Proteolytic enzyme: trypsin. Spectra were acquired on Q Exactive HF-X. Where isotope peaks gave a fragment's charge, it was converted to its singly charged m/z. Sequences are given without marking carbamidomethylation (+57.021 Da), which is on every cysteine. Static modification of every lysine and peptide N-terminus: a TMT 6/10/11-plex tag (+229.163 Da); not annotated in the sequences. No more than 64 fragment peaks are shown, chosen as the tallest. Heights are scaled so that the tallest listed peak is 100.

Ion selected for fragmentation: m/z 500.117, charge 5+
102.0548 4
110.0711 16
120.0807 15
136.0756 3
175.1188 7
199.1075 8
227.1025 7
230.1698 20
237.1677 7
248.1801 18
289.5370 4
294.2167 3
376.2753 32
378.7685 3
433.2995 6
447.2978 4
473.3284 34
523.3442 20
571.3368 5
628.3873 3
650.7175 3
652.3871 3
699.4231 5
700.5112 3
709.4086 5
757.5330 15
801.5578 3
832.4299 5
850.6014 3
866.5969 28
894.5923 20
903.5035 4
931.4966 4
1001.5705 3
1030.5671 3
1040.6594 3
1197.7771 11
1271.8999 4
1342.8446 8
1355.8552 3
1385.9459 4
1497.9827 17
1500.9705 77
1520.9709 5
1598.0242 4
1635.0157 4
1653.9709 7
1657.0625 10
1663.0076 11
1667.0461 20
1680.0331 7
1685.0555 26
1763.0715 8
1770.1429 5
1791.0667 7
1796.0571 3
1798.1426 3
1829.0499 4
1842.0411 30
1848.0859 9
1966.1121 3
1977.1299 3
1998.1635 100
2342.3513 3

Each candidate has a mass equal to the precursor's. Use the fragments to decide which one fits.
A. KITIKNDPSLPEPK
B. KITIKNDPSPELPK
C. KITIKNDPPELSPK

Candidate A: KITIKNDPSLPEPK.

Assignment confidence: 0.99
Labelled peaks: 376.2753 = y1; 473.3284 = y2; 237.1677 = y2++; 699.4231 = y4; 294.2167 = b1++; 700.5112 = b2; 801.5578 = b3; 1271.8999 = b5; 1385.9459 = b6; 1500.9705 = b7; 1598.0242 = b8; 1685.0555 = b9; 1798.1426 = b10; 1667.0461 = b9-H2O; 1657.0625 = a9; 1770.1429 = a10; 102.0548 = E immonium; 230.1698 = whole tag